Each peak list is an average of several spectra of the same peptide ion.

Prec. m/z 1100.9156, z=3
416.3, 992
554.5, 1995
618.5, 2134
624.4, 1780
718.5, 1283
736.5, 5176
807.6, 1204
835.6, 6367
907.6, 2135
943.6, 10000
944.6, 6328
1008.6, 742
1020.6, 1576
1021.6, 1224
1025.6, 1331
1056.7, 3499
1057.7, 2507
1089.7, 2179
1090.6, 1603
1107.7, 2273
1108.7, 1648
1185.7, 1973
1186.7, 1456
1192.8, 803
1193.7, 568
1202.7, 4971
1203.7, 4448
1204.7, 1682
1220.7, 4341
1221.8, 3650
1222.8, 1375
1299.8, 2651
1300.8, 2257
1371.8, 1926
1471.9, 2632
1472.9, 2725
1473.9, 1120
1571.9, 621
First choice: HGTEVVLVANSLPALNDVTANELPEVIAEASK - 90%
Molecular formula: C144H238N38O50 | Explained intensity: 84% | Bonds covered: 11 of 31 | Stretches of unproven order: H1-L7, A9-N10, P13-V18, T19-A20, P24-V26, I27-K32
Matched peaks:
  416.3 y4-H2O
  554.5 b11++
  618.5 y6
  718.5 b7-H2O
  736.5 b7
  807.6 a8
  835.6 b8
  943.6 y9
  944.6 y9 M+1
  1020.6 b10
  1021.6 b10 M+1
  1056.7 y10
  1057.7 y10 M+1
  1089.7 b11-H2O
  1107.7 b11
  1108.7 b11 M+1
  1185.7 y11
  1186.7 y11 M+1
  1192.8 a12
  1202.7 b12-H2O
  1203.7 b12-H2O M+1
  1220.7 b12
  1221.8 b12 M+1
  1299.8 y12
  1371.8 b14-NH3
  1471.9 y14
  1472.9 y14 M+1

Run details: The origin of the sample is Zea mays. Fragmentation | HCD. The fragment scans are low resolution (about ±0.5 m/z).